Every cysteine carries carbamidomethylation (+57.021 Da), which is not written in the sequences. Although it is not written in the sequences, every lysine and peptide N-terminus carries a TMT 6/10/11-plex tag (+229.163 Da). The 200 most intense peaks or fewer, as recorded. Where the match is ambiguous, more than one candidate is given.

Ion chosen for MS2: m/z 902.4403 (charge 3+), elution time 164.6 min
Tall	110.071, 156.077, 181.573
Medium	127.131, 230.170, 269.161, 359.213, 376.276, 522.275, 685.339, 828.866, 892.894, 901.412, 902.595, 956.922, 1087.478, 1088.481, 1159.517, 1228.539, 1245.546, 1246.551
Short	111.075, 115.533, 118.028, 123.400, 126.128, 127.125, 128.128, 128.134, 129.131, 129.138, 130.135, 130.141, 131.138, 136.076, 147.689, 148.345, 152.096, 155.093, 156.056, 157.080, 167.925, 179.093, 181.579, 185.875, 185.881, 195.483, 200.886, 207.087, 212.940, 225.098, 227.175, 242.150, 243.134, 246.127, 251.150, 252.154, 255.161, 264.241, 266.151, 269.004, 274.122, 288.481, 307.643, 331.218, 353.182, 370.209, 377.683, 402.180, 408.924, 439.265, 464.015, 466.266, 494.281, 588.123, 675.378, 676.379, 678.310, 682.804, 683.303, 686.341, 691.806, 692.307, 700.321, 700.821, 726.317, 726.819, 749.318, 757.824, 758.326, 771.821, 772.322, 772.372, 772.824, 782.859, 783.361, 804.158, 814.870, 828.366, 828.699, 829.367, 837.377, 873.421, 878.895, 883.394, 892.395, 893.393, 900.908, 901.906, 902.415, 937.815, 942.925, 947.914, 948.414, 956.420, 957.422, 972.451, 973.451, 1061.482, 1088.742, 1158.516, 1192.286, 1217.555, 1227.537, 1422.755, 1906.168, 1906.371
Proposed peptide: EYYSEADASHCIQQILEAVLH
Conf.: 99%
Other contenders: none close
Calculated monoisotopic mass: 2704.3006 Da
Error: -0.6 ppm
Bonds covered: 16 of 20
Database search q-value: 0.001
Specificity: one end was not made by the enzyme
Order taken from the database: E5-A6, I15-E17, A18-V19
Peak labels:
110.071,H immonium
111.075,H immonium isotope
126.128,tag reporter
127.125,tag reporter
127.131,tag reporter
128.128,tag reporter
128.134,tag reporter
129.131,tag reporter
129.138,tag reporter
130.135,tag reporter
130.141,tag reporter
131.138,tag reporter
136.076,Y immonium
156.077,y1
157.080,y1 isotope
207.087,internal-SH-H2O
225.098,internal-SH
227.175,internal-IL
230.170,cleaved tag
242.150,internal-IQ
243.134,internal-LE
246.127,internal-CI-CO
251.150,y2-H2O
252.154,y2-H2O isotope
269.161,y2
274.122,internal-CI
331.218,a1
359.213,b1
370.209,internal-IQQ
402.180,internal-CIQ
439.265,y4
494.281,a2
522.275,b2
682.804,b10-H2O^2+
683.303,b10-H2O^2+ isotope
685.339,b3
686.341,b3 isotope
691.806,b10^2+
692.307,b10^2+ isotope
771.821,b11^2+
772.322,b11^2+ isotope
772.372,b4
772.824,b11^2+ 2nd isotope
828.366,b12^2+
828.866,b12^2+ isotope
829.367,b12^2+ 2nd isotope
892.395,b13^2+
892.894,b13^2+ isotope
893.393,b13^2+ 2nd isotope
947.914,b14-NH3^2+
948.414,b14-NH3^2+ isotope
956.420,b14^2+
972.451,b6
973.451,b6 isotope
1087.478,b7
1088.481,b7 isotope
1158.516,b8
1159.517,b8 isotope
1217.555,a9
1227.537,b9-H2O
1228.539,b9-H2O isotope
1245.546,b9
1246.551,b9 isotope

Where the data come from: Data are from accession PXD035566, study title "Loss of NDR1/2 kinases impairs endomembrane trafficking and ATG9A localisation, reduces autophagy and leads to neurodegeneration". Taxon: Mus musculus. Conditions of this sample: strain: C57BL/6J background; material: hippocampus; time: postnatal day 20; extract: total proteome (phospho-enrichment flow-through), high-pH reversed-phase fraction; tmt mix: 5 control and 5 Ndr1/2 double knockout hippocampi; fraction: high-pH fraction 4. Enzymatic digestion was performed using trypsin. MS2 spectra: HCD, acquired on Orbitrap Eclipse.